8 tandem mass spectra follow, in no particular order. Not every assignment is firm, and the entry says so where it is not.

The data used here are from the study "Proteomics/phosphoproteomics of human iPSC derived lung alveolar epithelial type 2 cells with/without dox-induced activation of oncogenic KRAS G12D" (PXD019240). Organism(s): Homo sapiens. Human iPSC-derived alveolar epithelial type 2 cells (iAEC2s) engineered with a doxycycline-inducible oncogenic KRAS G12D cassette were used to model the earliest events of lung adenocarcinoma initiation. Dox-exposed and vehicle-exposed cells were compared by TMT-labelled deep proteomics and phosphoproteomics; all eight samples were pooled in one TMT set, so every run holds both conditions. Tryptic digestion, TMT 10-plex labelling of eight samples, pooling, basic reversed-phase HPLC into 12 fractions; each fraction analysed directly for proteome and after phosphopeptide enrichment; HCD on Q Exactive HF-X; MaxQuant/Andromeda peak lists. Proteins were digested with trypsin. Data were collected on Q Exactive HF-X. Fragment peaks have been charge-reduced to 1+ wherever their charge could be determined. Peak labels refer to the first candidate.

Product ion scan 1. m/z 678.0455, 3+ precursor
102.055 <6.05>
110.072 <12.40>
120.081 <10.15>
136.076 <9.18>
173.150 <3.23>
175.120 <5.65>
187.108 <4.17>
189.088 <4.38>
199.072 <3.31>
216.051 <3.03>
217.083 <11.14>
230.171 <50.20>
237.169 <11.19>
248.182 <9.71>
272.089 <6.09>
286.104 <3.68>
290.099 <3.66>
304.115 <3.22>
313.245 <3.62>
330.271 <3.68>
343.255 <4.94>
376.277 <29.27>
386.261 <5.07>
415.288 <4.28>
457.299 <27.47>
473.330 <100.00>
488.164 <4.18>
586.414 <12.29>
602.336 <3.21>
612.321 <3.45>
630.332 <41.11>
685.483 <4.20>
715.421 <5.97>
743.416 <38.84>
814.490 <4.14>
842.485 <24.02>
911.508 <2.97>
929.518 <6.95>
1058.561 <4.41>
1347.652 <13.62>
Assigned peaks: 376.277 (y1), 473.330 (y2), 237.169 (y2++), 586.414 (y3), 685.483 (y4), 630.332 (b3), 743.416 (b4), 842.485 (b5), 929.518 (b6), 1058.561 (b7), 1347.652 (b10), 612.321 (b3-H2O), 911.508 (b6-H2O), 602.336 (a3), 715.421 (a4), 814.490 (a5), 187.108 (VS internal), 189.088 (SE-CO internal), 199.072 (SE-H2O internal), 217.083 (SE internal), 272.089 (SSD-H2O internal), 286.104 (SES-H2O internal), 290.099 (SSD internal), 304.115 (SES internal), 102.055 (Imm-E), 230.171 (whole tag)
ID: (tmt)-DGK(succ)LVSESSDVLPK(tmt)
Chance of being right: 90%
Competing matches: -
Precursor error: +0.3 ppm
Neutral mass: 2031.115 Da
Order not fixed by the main ion series: D1-K3, S8-D10

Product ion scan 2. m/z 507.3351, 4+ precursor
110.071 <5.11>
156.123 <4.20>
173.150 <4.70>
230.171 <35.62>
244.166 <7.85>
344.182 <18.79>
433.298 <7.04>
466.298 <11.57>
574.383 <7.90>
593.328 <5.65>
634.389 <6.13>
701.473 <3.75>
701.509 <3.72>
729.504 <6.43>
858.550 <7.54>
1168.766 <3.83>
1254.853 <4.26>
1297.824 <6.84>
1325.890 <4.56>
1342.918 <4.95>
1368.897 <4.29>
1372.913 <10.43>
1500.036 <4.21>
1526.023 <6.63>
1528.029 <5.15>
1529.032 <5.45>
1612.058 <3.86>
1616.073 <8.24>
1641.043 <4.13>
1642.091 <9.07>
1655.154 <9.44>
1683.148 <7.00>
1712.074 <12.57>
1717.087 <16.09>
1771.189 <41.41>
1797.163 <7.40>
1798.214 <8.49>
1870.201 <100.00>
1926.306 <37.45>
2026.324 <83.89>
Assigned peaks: none
ID: no confident match
Neutral mass: 2025.311 Da

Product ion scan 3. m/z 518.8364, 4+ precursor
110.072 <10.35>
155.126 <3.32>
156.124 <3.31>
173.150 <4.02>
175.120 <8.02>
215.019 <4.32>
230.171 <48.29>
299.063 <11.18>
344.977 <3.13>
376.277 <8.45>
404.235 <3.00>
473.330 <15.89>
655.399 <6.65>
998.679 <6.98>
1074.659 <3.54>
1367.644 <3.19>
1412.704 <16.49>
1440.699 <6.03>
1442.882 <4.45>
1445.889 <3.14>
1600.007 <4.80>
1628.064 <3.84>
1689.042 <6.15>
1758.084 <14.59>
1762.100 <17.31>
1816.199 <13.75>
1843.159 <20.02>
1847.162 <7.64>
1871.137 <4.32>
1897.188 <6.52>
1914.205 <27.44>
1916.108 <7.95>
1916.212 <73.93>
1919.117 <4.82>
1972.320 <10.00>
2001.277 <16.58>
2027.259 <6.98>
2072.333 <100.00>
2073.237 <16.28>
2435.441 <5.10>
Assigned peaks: 376.277 (y1), 473.330 (y2), 998.679 (y5), 1074.659 (b5), 1600.007 (b8), 2072.333 (precursor), 230.171 (whole tag)
ID: (tmt)-K(succ)ATK(tmt)SPAK(tmt)PK(tmt)
Chance of being right: 40%
Competing matches: other (confidence 60%)
Neutral mass: 2071.316 Da

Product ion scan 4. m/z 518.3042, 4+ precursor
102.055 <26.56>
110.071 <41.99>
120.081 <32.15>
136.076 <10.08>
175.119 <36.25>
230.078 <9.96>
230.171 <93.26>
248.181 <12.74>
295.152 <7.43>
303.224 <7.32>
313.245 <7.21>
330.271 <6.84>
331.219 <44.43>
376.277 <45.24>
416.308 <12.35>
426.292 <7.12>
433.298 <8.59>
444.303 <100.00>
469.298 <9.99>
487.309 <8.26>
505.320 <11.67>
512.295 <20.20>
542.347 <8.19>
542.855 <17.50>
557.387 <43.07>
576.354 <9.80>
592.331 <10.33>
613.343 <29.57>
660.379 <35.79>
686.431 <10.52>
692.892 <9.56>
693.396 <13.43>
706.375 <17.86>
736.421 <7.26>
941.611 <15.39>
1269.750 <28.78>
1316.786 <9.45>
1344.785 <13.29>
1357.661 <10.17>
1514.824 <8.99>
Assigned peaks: 175.119 (y1), 512.295 (y4), 613.343 (y5), 542.347 (y7++), 1269.750 (y9), 692.892 (y10++), 331.219 (b1), 444.303 (b2), 557.387 (b3), 686.431 (b4), 1344.785 (b8), 295.152 (y2-NH3), 426.292 (b2-H2O), 303.224 (a1), 416.308 (a2), 1316.786 (a8), 469.298 (EK(tmt)-H2O internal), 487.309 (EK(tmt) internal), 102.055 (Imm-E), 110.071 (Imm-H), 230.171 (whole tag), 693.396 (y10++ iso1)
ID: (tmt)-TLIEN(deam)GEK(tmt)ITSLHR
Chance of being right: 99%
Competing matches: -
Precursor error: -0.5 ppm
Neutral mass: 2069.188 Da
Order not fixed by the main ion series: G6-E7, S11-H13

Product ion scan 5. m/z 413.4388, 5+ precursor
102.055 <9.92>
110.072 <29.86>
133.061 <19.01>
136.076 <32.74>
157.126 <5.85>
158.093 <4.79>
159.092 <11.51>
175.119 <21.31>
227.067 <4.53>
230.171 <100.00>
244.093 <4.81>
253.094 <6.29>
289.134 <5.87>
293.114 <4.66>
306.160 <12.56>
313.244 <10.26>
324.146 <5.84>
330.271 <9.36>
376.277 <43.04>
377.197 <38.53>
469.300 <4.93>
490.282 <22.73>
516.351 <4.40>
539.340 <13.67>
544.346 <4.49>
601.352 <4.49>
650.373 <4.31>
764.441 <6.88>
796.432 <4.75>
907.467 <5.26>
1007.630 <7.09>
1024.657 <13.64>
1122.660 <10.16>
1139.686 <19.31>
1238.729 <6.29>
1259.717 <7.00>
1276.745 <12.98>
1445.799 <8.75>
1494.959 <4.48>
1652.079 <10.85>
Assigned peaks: 376.277 (y1), 539.340 (y2), 1024.657 (y4), 1139.686 (y5), 1276.745 (y6), 244.093 (b2), 601.352 (b3), 650.373 (y3-NH3), 1007.630 (y4-NH3), 1122.660 (y5-NH3), 1259.717 (y6-NH3), 1445.799 (y7-NH3), 227.067 (b2-NH3), 907.467 (b5-NH3), 253.094 (HD internal), 324.146 (WH internal), 516.351 (K(tmt)W-CO internal), 544.346 (K(tmt)W internal), 796.432 (K(tmt)WHD internal), 110.072 (Imm-H), 136.076 (Imm-Y), 159.092 (Imm-W), 230.171 (whole tag)
ID: DQK(tmt)WHDK(tmt)QYK(tmt)
Chance of being right: 99%
Competing matches: -
Precursor error: +0.4 ppm
Neutral mass: 2062.158 Da
Order not fixed by the main ion series: D1-Q2, K7-Q8

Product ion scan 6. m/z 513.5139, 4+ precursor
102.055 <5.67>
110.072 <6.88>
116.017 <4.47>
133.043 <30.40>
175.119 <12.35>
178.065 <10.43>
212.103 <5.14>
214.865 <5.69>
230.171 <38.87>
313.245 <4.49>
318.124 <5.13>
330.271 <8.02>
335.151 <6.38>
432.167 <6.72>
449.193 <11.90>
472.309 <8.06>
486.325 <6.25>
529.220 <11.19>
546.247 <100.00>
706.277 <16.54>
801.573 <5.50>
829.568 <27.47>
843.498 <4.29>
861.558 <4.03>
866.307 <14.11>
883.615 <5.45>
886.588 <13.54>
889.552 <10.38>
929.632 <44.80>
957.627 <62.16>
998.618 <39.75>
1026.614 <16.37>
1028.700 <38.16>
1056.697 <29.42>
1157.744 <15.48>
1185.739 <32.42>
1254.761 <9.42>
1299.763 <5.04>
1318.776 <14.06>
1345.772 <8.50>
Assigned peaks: 175.119 (y1), 335.151 (y2), 449.193 (y3), 546.247 (y4), 706.277 (y5), 866.307 (y6), 472.309 (b3), 829.568 (b4), 886.588 (b5), 957.627 (b6), 1056.697 (b7), 1185.739 (b8), 1345.772 (b9), 318.124 (y2-NH3), 432.167 (y3-NH3), 529.220 (y4-NH3), 801.573 (a4), 929.632 (a6), 1028.700 (a7), 1157.744 (a8), 212.103 (PN internal), 486.325 (K(tmt)GA internal), 102.055 (Imm-E), 133.043 (Imm-C(cam)), 230.171 (whole tag)
ID: GGK(tmt)K(tmt)GAVEC(cam)C(cam)PNC(cam)R
Chance of being right: 99%
Competing matches: -
Precursor error: -0.5 ppm
Neutral mass: 2050.026 Da
Order not fixed by the main ion series: G1-K3

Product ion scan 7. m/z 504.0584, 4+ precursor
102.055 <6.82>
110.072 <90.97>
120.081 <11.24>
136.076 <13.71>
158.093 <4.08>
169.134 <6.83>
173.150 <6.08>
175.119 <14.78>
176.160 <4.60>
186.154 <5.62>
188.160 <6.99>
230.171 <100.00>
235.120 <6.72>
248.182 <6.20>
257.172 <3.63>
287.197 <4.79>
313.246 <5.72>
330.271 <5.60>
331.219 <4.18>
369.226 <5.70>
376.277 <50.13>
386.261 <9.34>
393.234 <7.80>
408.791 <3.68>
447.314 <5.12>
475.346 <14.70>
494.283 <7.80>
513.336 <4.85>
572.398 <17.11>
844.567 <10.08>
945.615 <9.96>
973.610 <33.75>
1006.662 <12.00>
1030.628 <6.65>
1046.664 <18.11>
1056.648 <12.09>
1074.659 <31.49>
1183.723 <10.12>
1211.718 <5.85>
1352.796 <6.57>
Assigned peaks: 376.277 (y1), 475.346 (y2), 572.398 (y3), 844.567 (b4), 973.610 (b5), 1074.659 (b6), 1211.718 (b7), 1056.648 (b6-H2O), 945.615 (a5), 1046.664 (a6), 1183.723 (a7), 102.055 (Imm-E), 110.072 (Imm-H), 230.171 (whole tag)
ID: (tmt)-GLSK(tmt)ETHASAPVK(tmt) picked at isotope +1
Chance of being right: 99%
Competing matches: -
Neutral mass: 2012.204 Da (M+1 peak)
Order not fixed by the main ion series: G1-K4, A8-A10

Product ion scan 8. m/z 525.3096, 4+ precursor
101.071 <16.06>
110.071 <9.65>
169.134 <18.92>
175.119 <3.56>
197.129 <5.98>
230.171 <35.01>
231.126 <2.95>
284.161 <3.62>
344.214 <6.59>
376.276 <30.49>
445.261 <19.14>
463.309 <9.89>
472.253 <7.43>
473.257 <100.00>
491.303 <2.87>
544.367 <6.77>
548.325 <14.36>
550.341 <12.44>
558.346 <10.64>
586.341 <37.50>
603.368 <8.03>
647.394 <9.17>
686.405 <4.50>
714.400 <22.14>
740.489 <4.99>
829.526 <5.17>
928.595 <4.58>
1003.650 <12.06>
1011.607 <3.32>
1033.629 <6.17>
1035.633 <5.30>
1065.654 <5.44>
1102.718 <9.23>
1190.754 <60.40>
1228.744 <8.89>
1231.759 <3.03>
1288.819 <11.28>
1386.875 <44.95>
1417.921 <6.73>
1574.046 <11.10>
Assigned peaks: 376.276 (y1), 463.309 (y2), 550.341 (y3), 473.257 (b2), 586.341 (b3), 714.400 (b4), 445.261 (a2), 558.346 (a3), 686.405 (a4), 101.071 (Imm-Q), 230.171 (whole tag)
ID: (tmt)-ENLQRTFLLTTSSK(tmt) picked at isotope +2
Chance of being right: 90%
Competing matches: -
Neutral mass: 2097.209 Da (M+2 peak)
Order not fixed by the main ion series: E1-N2, R5-T11